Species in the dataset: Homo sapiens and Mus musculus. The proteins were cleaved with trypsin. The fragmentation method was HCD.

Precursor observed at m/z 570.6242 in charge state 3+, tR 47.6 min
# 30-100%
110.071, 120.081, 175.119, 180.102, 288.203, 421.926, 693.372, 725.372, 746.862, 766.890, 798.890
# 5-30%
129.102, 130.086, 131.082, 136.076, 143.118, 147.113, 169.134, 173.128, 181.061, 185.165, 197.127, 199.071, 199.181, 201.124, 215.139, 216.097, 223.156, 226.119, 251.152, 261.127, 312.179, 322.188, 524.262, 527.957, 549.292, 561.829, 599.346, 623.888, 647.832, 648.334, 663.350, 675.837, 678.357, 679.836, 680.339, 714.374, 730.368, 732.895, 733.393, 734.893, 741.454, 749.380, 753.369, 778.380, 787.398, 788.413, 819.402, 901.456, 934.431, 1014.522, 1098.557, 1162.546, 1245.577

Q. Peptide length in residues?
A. It has 14 residues.

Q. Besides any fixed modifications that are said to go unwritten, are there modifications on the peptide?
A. Yes: oxidation on M2 and oxidation on M10.

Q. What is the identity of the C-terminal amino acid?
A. R, that is, arginine.

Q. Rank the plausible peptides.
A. IM(+15.99)VSRSELDM(+15.99)LDIR
Assignment confidence: 0.99
Other contenders: none

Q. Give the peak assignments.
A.
- y1, 175.119
- b2-CH4SO, 197.127
- b2, 261.127
- y2, 288.203
- b9^2+, 524.262
- precursor-CH4SO^3+, 549.292
- y5, 663.350
- y11^2+, 675.837
- y12-CH4SO^2+, 693.372
- y6-CH4SO, 714.374
- y12^2+, 725.372
- y13-CH4SO^2+, 766.890
- y6, 778.380
- y13^2+, 798.890
- b7, 819.402

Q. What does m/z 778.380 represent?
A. At m/z 778.380 the ion is y6, which denotes the last 6 residues (DMLDIR), charge 1+.